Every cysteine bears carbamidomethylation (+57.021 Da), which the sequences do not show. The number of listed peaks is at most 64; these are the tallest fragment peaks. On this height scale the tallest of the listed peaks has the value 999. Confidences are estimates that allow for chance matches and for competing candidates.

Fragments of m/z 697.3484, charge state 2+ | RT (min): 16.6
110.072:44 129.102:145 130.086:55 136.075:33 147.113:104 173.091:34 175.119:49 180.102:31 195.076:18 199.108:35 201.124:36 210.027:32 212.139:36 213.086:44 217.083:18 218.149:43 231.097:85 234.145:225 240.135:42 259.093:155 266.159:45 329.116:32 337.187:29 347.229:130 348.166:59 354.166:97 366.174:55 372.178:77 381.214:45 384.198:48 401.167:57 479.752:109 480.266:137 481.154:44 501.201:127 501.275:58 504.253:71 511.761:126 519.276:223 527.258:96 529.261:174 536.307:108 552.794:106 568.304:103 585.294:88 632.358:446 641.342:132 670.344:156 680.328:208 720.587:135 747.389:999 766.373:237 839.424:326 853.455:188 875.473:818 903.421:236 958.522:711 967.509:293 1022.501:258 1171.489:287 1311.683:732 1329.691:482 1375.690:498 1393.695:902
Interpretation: EELM[Oxidation]KDIGDLSK, confident
Modified residues: oxidation on M4
Elemental formula: C58H100N14O23S
Precursor mass error: +1.1 ppm
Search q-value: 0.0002
Protein: Cyanobacterial aminoacyl-tRNA synthetase CAAD domain-containing protein (CHLRE_05g233950v5, A0A2K3DRS1)
Location: 127-138
Organism: Chlamydomonas reinhardtii
Fragment annotation: 147.113 = y1 | 234.145 = y2 | 347.229 = y3 | 519.276 = y5 | 632.358 = y6 | 747.389 = y7 | 875.473 = y8 | 511.761 = y9++ | 568.304 = y10++ | 259.093 = b2 | 372.178 = b3 | 129.102 = y1-H2O | 130.086 = y1-NH3 | 958.522 = y9-CH4SO | 536.307 = y10-CH4SO++ | 354.166 = b3-H2O | 501.201 = b4-H2O | 231.097 = a2 | 1393.695 = precursor | 401.167 = int(DIGD)

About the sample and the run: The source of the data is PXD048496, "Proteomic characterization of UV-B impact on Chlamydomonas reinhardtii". The sample was prepared from Chlamydomonas reinhardtii. Recorded for this sample: material: cells, membrane-enriched pellet; treatment: UV-B; time: 16 h; medium: High Salt Medium. Digest: trypsin. Mass spectrometer: Q Exactive HF.